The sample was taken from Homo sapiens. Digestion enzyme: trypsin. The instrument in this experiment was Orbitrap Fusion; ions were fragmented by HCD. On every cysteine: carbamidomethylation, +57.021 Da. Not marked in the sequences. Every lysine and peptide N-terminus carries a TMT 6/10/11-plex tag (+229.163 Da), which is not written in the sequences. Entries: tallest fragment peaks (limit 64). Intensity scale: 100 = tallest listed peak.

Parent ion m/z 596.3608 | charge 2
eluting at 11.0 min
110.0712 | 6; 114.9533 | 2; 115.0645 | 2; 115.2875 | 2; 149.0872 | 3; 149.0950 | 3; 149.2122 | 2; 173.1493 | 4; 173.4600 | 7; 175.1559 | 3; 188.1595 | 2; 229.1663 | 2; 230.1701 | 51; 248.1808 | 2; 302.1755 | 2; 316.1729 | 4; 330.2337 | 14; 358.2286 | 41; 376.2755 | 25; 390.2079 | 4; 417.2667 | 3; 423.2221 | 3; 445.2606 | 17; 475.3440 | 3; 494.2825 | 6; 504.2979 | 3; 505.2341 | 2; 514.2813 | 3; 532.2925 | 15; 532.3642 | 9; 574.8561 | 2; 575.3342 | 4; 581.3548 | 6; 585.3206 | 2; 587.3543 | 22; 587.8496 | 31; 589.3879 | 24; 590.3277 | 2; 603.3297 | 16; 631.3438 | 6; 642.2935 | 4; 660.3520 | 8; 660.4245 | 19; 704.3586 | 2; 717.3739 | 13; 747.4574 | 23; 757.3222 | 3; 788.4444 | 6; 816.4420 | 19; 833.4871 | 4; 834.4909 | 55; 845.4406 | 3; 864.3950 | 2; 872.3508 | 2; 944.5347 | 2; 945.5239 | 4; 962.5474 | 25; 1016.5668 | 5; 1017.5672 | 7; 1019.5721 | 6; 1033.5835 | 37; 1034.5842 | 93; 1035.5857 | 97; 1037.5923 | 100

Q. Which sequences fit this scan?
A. QSSAGGVK [very strong, 99%]

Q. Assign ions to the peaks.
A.
mz,ion
376.2755,y_1
475.3440,y_2
532.3642,y_3
589.3879,y_4
660.4245,y_5
747.4574,y_6
834.4909,y_7
358.2286,b_1
445.2606,b_2
532.2925,b_3
603.3297,b_4
660.3520,b_5
717.3739,b_6
816.4420,b_7
514.2813,b_3-H2O
585.3206,b_4-H2O
330.2337,a_1
417.2667,a_2
504.2979,a_3
575.3342,a_4
788.4444,a_7
587.3543,precursor-H2O²⁺
587.8496,precursor-NH3²⁺
230.1701,intact tag

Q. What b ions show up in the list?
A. b1, b2, b3, b4, b5, b6 and b7.

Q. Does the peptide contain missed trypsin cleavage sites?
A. None were missed.